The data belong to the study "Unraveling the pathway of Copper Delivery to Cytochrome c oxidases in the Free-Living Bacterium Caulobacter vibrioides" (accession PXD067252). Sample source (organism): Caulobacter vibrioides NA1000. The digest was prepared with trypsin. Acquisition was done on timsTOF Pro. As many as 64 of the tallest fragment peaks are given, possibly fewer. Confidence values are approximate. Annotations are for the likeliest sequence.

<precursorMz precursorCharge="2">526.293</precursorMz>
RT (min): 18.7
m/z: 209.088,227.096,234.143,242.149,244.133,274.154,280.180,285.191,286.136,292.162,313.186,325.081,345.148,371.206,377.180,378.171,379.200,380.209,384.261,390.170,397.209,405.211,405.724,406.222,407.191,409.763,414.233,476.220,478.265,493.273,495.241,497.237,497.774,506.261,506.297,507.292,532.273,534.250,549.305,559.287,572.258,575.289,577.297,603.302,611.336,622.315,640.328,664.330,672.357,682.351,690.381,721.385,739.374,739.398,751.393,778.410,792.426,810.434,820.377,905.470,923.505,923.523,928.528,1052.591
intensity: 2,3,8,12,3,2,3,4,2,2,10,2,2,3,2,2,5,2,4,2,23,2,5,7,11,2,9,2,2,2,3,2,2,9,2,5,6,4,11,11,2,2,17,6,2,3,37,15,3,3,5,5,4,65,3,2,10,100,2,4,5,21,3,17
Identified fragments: {"y2": 234.143, "y3": 397.209, "y5": 640.328, "y6": 739.398, "y7": 810.434, "y7 2+": 405.724, "y8": 923.523, "y9 2+": 497.774, "b3": 242.149, "b4": 313.186, "b9": 905.470, "y3-H2O": 379.200, "y4-H2O": 507.292, "y5-H2O": 622.315, "y6-H2O": 721.385, "y7-H2O": 792.426, "a4": 285.191, "int(KY)": 292.162, "int(DKY)": 407.191, "int(AVDK)": 414.233, "int(VDKY)": 506.261}
Plausible peptides: {"GAIAVDKYSK": "99%"}
Calculated mass: 1050.5710 Da
Backbone bonds with an ion: 8 of 9
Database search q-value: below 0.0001
Protein match: Glutathione reductase (CCNA_02387, A0A0H3C9N8)
Protein's organism: Caulobacter vibrioides